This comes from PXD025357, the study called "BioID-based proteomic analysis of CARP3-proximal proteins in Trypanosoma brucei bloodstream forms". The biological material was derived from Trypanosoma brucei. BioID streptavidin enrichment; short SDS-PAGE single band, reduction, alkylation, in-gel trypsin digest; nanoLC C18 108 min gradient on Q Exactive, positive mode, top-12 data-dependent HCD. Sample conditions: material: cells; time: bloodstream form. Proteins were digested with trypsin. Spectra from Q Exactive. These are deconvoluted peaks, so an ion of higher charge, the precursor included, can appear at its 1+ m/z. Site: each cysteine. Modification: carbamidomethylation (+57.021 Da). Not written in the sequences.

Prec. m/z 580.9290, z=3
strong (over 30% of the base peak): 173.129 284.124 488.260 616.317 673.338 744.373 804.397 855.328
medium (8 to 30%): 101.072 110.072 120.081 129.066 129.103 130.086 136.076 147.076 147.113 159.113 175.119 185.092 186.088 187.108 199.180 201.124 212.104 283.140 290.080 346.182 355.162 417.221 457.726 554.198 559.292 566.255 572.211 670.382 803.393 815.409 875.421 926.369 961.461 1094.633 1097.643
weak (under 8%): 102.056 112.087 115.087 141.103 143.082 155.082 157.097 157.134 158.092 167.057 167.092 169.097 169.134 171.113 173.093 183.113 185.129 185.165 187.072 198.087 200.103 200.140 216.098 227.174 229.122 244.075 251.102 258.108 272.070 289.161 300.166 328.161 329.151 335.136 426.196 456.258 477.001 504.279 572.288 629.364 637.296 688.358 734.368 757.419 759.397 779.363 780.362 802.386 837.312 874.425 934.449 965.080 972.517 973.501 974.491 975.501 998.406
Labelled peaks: y1 +R 175.119; y3 +GG 289.161; y4 +G 346.182; y5 +A 417.221; y6 +A 488.260; y7 +A 559.292; y8 +G 616.317; y9 +G 673.338; y10 +A 744.373; y11 +A 815.409; b2 +EC 290.080; b5 +PNA 572.211; b8 +PAD 855.328; b9 +A 926.369; y1-NH3 158.092; y4-NH3 329.151; b2-H2O 272.070; b5-H2O 554.198; b8-H2O 837.312; a1 102.056; int(AG-CO) 101.072; int(AA-CO) 115.087; int(AG) 129.066; int(AP-CO) 141.103; int(AA) 143.082; int(AP) 169.097; int(NA) 186.088; int(AD) 187.072; int(AAG) 200.103; int(PN) 212.104; int(ADA) 258.108; int(PNA) 283.140; int(PAD) 284.124; int(APAD) 355.162; int(PADAA) 426.196; int(PNAPAD) 566.255; immonium R-NH3 112.087
Matches:
- ECPNAPADAAAGGAAAGGGR, probability 0.99
Modifications: only the fixed ones
Chemical formula: C68H109N25O27S
Calculated mass: 1739.7645 Da
Matched intensity: 54%
Cleavages seen: 13 of 19
From protein: Universal minicircle sequence binding protein (UMSBP), putative (Tb10.70.0820, Q38B00)
Neutral mass: 1739.765 Da
Stretches of unproven order: E1-C2, P3-A5, P6-D8